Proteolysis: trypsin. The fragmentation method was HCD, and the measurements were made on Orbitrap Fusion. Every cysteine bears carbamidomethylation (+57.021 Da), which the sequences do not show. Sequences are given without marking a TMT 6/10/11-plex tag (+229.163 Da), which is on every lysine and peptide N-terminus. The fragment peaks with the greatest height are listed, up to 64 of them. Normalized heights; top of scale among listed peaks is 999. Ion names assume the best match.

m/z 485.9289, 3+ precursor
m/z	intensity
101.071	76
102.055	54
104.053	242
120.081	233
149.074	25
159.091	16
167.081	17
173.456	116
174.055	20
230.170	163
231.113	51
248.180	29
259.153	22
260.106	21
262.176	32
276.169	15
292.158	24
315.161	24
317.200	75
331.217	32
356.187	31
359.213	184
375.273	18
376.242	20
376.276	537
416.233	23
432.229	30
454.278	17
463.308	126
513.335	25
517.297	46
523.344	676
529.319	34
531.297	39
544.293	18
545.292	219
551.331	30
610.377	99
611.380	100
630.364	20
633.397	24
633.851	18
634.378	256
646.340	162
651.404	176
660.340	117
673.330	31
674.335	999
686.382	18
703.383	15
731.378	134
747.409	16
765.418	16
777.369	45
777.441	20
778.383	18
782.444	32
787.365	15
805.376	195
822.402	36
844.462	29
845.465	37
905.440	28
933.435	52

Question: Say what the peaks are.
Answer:
101.071 Imm-Q
102.055 Imm-E
104.053 Imm-M
120.081 Imm-F
159.091 Imm-W
230.170 tag ion
260.106 MQ internal
262.176 y2^2
331.217 a1
359.213 b1
376.276 y1
517.297 a2
523.344 y2
545.292 b2
633.397 y3-H2O
634.378 y3-NH3
646.340 a3
651.404 y3
674.335 b3
765.418 y4-NH3
782.444 y4
787.365 b4-H2O
805.376 b4
905.440 a5
933.435 b5

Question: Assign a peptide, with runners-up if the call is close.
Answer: EWEMQFK
Confidence in the match: 99%
Likely co-fragmented peptide: SDVEAIFSK, charge 3, m/z 485.28; its peaks: b2 432.229, y2 463.308, b3 531.297, y3 610.377, b4 660.340, b5 731.378, b6 844.462